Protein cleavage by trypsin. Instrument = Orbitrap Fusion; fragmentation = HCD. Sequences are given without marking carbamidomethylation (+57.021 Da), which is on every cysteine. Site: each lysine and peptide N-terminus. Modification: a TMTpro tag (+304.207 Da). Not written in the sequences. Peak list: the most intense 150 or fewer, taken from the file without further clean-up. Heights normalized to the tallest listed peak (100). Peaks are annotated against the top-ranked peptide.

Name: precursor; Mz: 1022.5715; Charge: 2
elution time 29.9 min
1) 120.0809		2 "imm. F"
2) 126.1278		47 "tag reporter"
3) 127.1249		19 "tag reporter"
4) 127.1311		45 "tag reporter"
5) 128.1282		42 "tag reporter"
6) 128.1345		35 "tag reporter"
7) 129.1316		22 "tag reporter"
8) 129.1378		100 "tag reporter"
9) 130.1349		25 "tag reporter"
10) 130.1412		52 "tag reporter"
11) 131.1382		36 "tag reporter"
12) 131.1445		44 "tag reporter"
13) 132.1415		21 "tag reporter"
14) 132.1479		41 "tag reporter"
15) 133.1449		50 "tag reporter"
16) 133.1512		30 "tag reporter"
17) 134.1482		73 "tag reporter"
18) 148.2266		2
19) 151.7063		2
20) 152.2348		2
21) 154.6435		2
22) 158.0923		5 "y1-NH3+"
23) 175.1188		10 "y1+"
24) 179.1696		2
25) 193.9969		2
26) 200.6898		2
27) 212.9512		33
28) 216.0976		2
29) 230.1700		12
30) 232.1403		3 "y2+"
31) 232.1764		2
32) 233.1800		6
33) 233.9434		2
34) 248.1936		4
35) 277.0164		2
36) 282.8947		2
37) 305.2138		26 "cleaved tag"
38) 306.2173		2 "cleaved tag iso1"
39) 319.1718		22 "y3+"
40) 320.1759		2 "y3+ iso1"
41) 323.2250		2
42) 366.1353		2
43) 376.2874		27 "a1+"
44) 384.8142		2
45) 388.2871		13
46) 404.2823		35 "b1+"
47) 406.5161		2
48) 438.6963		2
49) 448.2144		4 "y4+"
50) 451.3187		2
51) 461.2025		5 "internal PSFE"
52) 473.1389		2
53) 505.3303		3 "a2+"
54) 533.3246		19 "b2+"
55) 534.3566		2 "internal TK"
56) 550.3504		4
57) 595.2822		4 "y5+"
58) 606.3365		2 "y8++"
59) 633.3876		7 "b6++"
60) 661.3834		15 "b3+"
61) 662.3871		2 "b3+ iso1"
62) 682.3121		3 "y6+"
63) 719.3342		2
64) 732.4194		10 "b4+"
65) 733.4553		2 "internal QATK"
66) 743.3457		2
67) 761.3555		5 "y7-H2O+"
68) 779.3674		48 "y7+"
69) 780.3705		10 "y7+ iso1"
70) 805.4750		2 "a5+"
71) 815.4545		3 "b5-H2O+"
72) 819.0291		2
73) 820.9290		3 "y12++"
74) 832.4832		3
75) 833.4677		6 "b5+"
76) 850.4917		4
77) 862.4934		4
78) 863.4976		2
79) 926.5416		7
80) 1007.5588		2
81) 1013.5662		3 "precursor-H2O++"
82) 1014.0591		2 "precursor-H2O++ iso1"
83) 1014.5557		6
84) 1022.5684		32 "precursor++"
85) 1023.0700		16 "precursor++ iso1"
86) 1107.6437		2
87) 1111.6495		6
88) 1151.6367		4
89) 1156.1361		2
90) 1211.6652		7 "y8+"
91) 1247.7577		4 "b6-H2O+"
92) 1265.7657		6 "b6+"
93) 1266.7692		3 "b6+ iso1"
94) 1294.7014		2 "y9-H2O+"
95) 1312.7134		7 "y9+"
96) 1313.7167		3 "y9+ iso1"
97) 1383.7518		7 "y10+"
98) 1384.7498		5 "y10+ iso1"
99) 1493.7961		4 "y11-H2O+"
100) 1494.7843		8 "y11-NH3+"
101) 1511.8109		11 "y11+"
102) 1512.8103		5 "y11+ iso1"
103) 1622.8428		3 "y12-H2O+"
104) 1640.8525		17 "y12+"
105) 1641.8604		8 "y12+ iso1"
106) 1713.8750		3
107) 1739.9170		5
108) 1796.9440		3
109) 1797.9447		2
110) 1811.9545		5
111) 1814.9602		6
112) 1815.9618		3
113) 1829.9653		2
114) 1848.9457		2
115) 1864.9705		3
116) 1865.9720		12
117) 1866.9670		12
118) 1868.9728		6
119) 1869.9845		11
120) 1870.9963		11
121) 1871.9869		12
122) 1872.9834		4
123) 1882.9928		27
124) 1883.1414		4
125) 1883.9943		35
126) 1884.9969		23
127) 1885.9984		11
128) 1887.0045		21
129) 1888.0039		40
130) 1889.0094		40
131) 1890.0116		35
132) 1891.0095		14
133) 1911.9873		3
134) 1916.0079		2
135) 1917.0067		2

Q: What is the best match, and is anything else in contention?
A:
#1 VEQATKPSFESGR - confident

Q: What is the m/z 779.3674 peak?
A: The ion y7+ gives the peak at m/z 779.3674; it corresponds to the last 7 residues (PSFESGR), charge 1+.

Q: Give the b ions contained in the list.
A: b1, b2, b3, b4, b5 and b6.